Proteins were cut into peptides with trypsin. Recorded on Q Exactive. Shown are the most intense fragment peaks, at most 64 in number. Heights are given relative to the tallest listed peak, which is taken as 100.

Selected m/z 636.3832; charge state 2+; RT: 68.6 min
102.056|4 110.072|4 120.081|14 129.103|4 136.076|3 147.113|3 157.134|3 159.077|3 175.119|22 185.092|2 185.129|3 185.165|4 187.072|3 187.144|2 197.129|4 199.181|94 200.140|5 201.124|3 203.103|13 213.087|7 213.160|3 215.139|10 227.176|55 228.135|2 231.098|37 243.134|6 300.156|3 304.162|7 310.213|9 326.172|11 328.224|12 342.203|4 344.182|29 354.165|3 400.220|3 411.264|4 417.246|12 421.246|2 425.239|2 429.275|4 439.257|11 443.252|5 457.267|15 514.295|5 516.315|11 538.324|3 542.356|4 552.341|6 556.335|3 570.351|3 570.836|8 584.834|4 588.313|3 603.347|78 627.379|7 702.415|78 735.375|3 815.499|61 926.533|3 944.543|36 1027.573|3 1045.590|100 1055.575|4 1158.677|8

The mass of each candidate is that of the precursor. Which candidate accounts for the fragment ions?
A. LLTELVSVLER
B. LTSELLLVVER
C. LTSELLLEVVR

Answer: A
Matching b and y ions: 14 for A, 4 for B and 3 for C.

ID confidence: firm
Peak labels: 102.056: immonium E | 175.119: y1 | 185.165: internal-LV-CO | 187.144: internal-LT-CO | 197.129: internal-LT-H2O | 199.181: a2 | 203.103: internal-TE-CO | 213.087: internal-TE-H2O | 213.160: internal-LV | 215.139: internal-LT | 227.176: b2 | 231.098: internal-TE | 243.134: internal-EL | 304.162: y2 | 310.213: b3-H2O | 326.172: internal-LTE-H2O | 328.224: b3 | 342.203: internal-ELV | 344.182: internal-LTE | 400.220: y3-NH3 | 417.246: y3 | 429.275: a4 | 439.257: b4-H2O | 443.252: internal-TELV | 457.267: b4 | 514.295: y9-H2O²⁺ | 516.315: y4 | 542.356: a5 | 552.341: b5-H2O | 570.351: b5 | 570.836: y10-H2O²⁺ | 603.347: y5 | 627.379: precursor-H2O²⁺ | 702.415: y6 | 815.499: y7 | 926.533: y8-H2O | 944.543: y8 | 1027.573: y9-H2O | 1045.590: y9 | 1158.677: y10